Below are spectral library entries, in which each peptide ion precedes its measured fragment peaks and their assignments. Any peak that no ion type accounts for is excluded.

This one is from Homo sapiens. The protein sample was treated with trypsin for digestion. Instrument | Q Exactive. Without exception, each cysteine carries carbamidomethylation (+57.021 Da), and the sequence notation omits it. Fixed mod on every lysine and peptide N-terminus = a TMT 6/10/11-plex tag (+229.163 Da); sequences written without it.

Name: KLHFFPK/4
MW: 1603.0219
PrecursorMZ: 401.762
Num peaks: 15
110.0712 33 Imm-H
120.0807 100 Imm-F
230.1699 46 whole tag
237.1676 5 y2^2
376.2753 33 y1
473.3279 43 y2
559.4321 17 a1
587.4276 32 b1
672.5164 37 a2
700.5112 34 b2
802.5170 1 prec^2
809.5751 70 a3
837.5701 43 b3
956.6432 10 a4
984.6345 1 b4
How sure: secure, 98%

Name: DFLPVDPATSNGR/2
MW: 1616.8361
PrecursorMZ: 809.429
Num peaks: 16
120.0809 3 Imm-F
158.0924 3 y1-NH3
175.1187 5 y1
230.1698 70 whole tag
270.1441 4 int PAT
312.1553 11 int PVD
345.1965 53 b1
433.2153 3 y4
464.2700 23 a2
492.2651 30 b2
577.3541 16 a3
605.3497 25 b3
684.3411 9 y7-H2O
702.3530 100 y7
916.4965 12 b6
1013.5021 9 y10
How sure: probable, 95%

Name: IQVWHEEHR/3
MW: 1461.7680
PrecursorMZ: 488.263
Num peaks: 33
101.0710 4 Imm-Q
110.0713 90 Imm-H
112.0869 5 Imm-R-NH3
158.0923 9 y1-NH3
159.0914 75 Imm-W
175.1189 40 y1
230.1701 79 whole tag
239.1138 5 int HE-CO
249.0979 9 int HE-H2O
267.1085 13 int HE
294.1682 3 y2-H2O
295.1512 7 y2-NH3
312.1778 29 y2
315.2591 20 a1
324.1454 5 int WH
354.1651 3 y5^2
378.1404 11 int HEE-H2O
396.1508 7 int HEE
423.2099 3 y3-H2O
441.2199 12 y3
443.3177 11 a2
471.3129 100 b2
511.7831 2 b6^2
533.2106 3 int HEEH
542.3858 19 a3
552.2517 3 y4-H2O
570.2625 20 y4
570.3809 28 b3
690.2960 3 y5-NH3
707.3214 20 y5
728.4653 6 a4
756.4585 8 b4
893.3989 7 y6
How sure: secure, 99%

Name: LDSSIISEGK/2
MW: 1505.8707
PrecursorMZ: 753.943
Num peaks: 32
102.0551 1 Imm-E
230.1704 100 whole tag
315.2598 16 a1
343.2548 13 b1
376.2760 16 y1
433.2975 32 y2
458.2812 50 b2
517.3188 7 a3
544.3284 7 y3-H2O
545.3128 14 b3
562.3393 10 y3
604.3497 17 a4
614.3333 7 b4-H2O
632.3458 45 b4
649.3721 31 y4
717.4344 22 a5
727.4175 8 b5-H2O
744.9391 4 prec-H2O^2
745.4303 37 b5
762.4559 20 y5
830.5179 4 a6
858.5129 20 b6
875.5403 6 y6
927.5351 5 b7-H2O
945.5421 8 b7
962.5692 6 y7
1046.5975 5 a8
1049.6044 15 y8
1056.5682 4 b8-H2O
1074.5879 11 b8
1131.6094 5 b9
1164.6306 11 y9
How sure: secure, 99%